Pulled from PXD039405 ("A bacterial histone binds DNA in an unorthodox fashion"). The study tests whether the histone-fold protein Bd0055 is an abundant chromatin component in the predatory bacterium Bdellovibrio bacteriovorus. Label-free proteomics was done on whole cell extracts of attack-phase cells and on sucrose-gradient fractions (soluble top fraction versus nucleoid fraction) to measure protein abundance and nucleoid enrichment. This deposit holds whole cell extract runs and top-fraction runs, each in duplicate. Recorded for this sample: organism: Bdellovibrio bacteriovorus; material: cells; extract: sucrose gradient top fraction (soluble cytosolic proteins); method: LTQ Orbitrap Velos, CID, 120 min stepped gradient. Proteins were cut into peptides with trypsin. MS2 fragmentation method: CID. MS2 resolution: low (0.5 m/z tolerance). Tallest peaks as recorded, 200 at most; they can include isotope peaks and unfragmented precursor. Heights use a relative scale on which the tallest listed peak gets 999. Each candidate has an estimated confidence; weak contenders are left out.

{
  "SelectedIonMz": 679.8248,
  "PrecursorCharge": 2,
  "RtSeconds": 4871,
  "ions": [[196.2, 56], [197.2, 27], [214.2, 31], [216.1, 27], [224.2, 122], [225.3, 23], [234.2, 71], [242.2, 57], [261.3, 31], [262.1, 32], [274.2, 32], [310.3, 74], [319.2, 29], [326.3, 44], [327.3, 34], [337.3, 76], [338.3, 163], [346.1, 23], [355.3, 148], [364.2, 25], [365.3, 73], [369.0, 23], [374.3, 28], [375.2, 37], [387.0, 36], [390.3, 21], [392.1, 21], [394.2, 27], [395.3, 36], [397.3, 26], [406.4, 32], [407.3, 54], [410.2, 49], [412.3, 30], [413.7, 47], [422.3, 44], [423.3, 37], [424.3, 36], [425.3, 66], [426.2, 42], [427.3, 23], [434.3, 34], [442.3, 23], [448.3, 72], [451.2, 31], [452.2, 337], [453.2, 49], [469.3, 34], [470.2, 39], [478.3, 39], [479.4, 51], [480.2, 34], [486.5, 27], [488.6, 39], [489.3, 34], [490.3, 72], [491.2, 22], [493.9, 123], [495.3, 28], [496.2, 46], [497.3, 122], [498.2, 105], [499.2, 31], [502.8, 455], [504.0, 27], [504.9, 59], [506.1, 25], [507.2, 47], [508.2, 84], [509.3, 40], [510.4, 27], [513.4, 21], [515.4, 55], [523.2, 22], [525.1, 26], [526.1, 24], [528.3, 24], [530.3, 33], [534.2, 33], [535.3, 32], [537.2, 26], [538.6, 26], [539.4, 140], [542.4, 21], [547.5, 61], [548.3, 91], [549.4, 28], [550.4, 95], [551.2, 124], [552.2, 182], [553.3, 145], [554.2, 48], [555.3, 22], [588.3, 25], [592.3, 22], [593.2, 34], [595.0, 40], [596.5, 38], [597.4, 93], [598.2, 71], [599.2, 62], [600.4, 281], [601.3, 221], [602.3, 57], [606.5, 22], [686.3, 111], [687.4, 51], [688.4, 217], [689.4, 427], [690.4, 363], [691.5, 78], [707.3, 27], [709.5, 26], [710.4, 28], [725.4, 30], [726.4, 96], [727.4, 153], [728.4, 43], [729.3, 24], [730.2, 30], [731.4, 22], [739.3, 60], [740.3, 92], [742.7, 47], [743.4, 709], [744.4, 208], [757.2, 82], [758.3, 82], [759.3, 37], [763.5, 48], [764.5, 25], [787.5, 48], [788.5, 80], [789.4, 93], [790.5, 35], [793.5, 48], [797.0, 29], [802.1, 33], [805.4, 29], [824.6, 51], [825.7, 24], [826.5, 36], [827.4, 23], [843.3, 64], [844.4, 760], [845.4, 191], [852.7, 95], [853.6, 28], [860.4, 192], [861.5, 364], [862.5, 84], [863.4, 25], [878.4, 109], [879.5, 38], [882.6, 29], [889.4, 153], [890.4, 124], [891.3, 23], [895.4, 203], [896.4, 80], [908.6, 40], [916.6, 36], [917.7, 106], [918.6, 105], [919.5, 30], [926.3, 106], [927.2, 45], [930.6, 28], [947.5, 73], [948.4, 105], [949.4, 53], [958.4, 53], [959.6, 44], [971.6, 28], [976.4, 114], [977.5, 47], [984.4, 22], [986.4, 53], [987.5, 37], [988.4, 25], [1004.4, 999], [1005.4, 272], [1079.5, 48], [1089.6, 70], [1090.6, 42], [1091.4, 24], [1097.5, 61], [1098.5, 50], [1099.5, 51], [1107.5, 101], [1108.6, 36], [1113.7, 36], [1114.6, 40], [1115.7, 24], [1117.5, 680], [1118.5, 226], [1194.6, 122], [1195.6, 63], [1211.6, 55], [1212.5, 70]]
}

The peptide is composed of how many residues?
Number of residues: 12.

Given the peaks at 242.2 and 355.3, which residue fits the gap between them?
The two peaks differ by 113.1; this matches leucine or isoleucine (L/I), residue mass 113.1.

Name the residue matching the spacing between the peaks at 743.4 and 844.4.
For a gap of 101.0, the match is threonine (T), with residue mass 101.0.

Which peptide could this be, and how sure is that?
{"QLIC[+57.0215]TGAYSMSK": "firm"}

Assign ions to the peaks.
[(214.2, "a2"), (224.2, "b2-H2O"), (234.2, "y2"), (242.2, "b2"), (338.3, "b3-NH3"), (355.3, "b3"), (365.3, "y3"), (452.2, "y4"), (453.2, "y4 13C"), (497.3, "b4-H2O"), (502.8, "y9++"), (588.3, "a5"), (686.3, "y6"), (687.4, "y6 13C"), (726.4, "b7-H2O or y7-NH3"), (727.4, "b7-NH3"), (728.4, "b7-NH3 13C"), (743.4, "y7"), (844.4, "y8"), (845.4, "y8 13C"), (889.4, "b8-H2O"), (976.4, "b9-H2O"), (986.4, "y9-H2O"), (1004.4, "y9"), (1005.4, "y9 13C"), (1099.5, "y10-H2O"), (1107.5, "b10-H2O"), (1117.5, "y10"), (1118.5, "y10 13C"), (1194.6, "b11-H2O")]